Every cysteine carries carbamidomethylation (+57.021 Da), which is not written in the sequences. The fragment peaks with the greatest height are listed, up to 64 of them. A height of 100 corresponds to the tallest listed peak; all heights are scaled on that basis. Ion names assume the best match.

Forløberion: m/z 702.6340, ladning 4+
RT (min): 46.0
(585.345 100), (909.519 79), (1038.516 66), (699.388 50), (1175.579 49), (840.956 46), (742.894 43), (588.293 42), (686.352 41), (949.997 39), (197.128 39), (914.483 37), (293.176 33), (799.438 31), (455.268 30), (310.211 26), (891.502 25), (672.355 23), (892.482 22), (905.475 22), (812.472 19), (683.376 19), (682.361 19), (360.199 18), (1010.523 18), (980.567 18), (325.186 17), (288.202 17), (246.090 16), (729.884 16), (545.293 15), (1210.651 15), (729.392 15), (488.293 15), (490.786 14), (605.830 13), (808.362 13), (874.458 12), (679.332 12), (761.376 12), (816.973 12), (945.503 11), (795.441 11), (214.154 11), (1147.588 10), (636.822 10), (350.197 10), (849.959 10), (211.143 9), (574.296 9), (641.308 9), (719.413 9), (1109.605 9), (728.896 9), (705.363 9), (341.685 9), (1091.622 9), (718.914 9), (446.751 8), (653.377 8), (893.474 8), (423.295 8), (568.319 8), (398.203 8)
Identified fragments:
360.20  y_3 +ANR
488.29  y_4 +K
585.35  y_5 +P
293.18  y_5++
699.39  y_6 +N
350.20  y_6++
812.47  y_7 +L
909.52  y_8 +P
455.27  y_8++
980.57  y_9 +A
490.79  y_9++
1109.61  y_10 +E
1210.65  y_11 +T
605.83  y_11++
718.91  y_13++ +LL
816.97  y_15++ +PV
683.38  b_6
1038.52  b_9 +PEE
1175.58  b_10 +H
588.29  b_10++
636.82  b_11++ +P
686.35  b_12++ +V
742.89  b_13++ +L
799.44  b_14++ +L
849.96  b_15++ +T
914.48  b_16++ +E
950.00  b_17++ +A
568.32  y_5-NH3
682.36  y_6-NH3
341.69  y_6-NH3++
795.44  y_7-NH3
446.75  y_8-NH3++
840.96  b_15-H2O++
905.48  b_16-H2O++
1010.52  a_9
1147.59  a_10
197.13  int PV
211.14  int PL
310.21  int PVL
325.19  int PLN
423.30  int PVLL
719.41  y_13++ isotope
Proposed peptide: NELRVAPEEHPVLLTEAPLNPKANR, 99%
Modifications: none
Chemical formula: C123H203N37O38
Calculated mass: 2806.5090 Da
Explained intensity: 79%
Precursor neutral mass: 2806.507 Da

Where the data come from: The sample was sourced from Homo sapiens. Conditions of this sample: clinical group: rheumatoid arthritis; material: CD4+ T cells; treatment: tocilizumab; time: 4 months; method: LC-MS/MS Q Exactive. Which fragmentation method? HCD.